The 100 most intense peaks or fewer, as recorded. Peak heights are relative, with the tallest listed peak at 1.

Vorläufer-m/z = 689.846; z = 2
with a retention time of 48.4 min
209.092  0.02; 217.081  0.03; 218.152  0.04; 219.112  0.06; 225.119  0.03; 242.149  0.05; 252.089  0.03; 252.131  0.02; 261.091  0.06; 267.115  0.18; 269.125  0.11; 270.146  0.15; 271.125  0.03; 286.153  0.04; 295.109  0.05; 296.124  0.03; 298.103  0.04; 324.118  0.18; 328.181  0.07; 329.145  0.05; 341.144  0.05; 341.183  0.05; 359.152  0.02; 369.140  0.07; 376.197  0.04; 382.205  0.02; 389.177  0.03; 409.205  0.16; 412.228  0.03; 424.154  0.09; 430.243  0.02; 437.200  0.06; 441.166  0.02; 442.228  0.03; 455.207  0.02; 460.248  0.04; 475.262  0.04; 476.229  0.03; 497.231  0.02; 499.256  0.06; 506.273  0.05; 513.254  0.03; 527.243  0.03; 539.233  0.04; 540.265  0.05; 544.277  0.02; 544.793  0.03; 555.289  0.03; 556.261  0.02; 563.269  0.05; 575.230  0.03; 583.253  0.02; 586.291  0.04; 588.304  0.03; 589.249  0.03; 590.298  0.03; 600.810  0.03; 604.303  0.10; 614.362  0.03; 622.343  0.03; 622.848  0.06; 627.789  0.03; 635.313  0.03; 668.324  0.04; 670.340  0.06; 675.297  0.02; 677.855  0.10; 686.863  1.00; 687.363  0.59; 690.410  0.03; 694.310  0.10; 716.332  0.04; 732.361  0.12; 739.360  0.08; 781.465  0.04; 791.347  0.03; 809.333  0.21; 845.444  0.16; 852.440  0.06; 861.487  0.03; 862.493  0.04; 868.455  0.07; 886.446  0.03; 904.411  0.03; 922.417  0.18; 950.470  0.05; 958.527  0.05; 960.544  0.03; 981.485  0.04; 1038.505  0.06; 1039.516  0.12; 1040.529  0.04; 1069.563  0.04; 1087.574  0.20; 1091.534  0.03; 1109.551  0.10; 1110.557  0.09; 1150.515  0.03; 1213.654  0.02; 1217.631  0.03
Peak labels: 540.27 is y4; 668.32 is y5 +Q; 739.36 is y6 +A; 852.44 is y7 +I; 981.49 is y8 +E; 1038.51 is y9 +G; 1109.55 is y10 +A; 270.15 is b2 +[Acetyl]-NL; 341.18 is b3 +A; 527.24 is b5 +GE; 1091.53 is y10-H2O; 252.13 is b2-H2O; 242.15 is a2; 1110.56 is y10 isotope
Sequence: [Acetyl]-NLAGEIAQEYTK
Confidence: 40%
Runners-up: anything else, probability 60%
Precursor neutral mass: 1377.677 Da

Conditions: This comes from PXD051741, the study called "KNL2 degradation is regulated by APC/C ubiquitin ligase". The sample originates from Arabidopsis thaliana. Conditions of this sample: extract: IgG bead affinity purification, in-gel tryptic digest. Proteins were digested with trypsin. Data acquired on maXis.